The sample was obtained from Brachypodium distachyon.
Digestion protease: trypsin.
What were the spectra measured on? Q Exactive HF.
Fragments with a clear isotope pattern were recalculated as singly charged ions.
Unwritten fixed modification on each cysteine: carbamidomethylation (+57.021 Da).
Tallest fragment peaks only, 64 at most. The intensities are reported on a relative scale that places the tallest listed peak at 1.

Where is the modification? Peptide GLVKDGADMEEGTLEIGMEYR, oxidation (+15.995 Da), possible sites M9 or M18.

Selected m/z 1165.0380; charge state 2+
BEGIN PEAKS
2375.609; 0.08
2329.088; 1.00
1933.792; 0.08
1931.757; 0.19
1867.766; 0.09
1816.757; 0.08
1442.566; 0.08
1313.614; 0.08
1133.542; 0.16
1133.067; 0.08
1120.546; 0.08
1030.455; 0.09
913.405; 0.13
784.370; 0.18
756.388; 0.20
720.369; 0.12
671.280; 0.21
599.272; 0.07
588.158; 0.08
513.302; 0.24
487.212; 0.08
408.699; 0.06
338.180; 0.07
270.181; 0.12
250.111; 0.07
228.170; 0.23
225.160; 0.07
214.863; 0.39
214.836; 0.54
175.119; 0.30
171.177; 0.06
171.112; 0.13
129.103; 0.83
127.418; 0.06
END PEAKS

Take y5 at 671.280, y6 at 784.370 and y7 at 913.405: this evidence fits M18 and not M9. The modification resides on M18; written in full, GLVKDGADMEEGTLEIGM(ox)EYR.

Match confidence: very high, 99%
Peak labels: 175.12 (y1), 513.30 (b5), 671.28 (y5), 756.39 (b8), 784.37 (y6), 171.11 (b2), 913.41 (y7), 270.18 (b3), 720.37 (y6-CH4SO), 1030.46 (y18²⁺), 1816.76 (y16), 1313.61 (y11), 338.18 (y2)